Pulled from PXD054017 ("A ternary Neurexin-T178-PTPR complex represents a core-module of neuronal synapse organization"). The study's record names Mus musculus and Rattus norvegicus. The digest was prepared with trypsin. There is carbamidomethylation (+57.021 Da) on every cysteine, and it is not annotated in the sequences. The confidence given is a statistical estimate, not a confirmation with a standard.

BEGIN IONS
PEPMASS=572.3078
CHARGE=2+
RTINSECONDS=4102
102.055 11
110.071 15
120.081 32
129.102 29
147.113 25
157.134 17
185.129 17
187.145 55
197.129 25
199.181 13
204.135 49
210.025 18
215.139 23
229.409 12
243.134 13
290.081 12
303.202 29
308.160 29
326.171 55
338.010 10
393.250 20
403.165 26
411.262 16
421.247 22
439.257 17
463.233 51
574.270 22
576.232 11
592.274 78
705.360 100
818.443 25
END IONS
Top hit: (pyro)-QITLLECVGK (99%)
Elemental formula: C50H86N12O16S
Error: +0.4 ppm
Matched intensity: 81%
Cleavages seen: 7 of 9
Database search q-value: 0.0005
Observed mass: 1142.601 Da
Ions assigned: 705.360 is y6, 592.274 is y5, 187.145 is internal IT-CO, 326.171 is b3, 463.233 is y4, 204.135 is y2, 308.160 is b3-H2O, 129.102 is y1-H2O, 303.202 is y3, 403.165 is internal LEC, 147.113 is y1, 818.443 is y7, 197.129 is a2, 215.139 is internal IT, 421.247 is b4-H2O, 574.270 is y5-H2O, 439.257 is b4, 411.262 is a4, 243.134 is internal LE, 290.081 is internal EC, 102.055 is Imm-E